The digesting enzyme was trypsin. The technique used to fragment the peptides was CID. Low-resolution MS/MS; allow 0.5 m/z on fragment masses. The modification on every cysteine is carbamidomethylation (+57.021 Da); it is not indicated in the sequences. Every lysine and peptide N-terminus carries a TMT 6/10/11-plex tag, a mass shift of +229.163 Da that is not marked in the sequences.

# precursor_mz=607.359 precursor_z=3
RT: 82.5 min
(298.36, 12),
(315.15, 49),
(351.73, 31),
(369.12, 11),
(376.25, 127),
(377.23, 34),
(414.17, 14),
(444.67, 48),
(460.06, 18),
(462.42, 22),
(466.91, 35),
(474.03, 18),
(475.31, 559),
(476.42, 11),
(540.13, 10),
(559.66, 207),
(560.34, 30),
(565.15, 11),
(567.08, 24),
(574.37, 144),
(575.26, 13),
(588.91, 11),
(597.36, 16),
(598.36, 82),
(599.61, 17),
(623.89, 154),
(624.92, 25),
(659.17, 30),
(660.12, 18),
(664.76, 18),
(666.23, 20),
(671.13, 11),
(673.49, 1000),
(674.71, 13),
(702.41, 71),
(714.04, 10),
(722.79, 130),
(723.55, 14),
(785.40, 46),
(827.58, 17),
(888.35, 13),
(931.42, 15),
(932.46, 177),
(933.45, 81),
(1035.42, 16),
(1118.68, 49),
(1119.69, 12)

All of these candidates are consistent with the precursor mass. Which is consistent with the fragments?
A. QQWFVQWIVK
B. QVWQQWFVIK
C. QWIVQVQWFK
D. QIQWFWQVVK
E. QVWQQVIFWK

Candidate D: QIQWFWQVVK. b and y ions matched in the spectrum: 4 for A, 2 for B, 1 for C, 12 for D and 2 for E.

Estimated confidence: 0.99
Peaks accounted for:
m/z 376.25: y1
m/z 475.31: y2
m/z 574.37: y3
m/z 702.41: y4
m/z 351.73: y4^2
m/z 444.67: y5^2
m/z 785.40: b4
m/z 932.46: b5
m/z 466.91: b5^2
m/z 1118.68: b6
m/z 559.66: b6^2
m/z 623.89: b7^2
m/z 673.49: b8^2
m/z 722.79: b9^2
m/z 377.23: y1 M+1
m/z 476.42: y2 M+1
m/z 575.26: y3 M+1
m/z 933.45: b5 M+1
m/z 1119.69: b6 M+1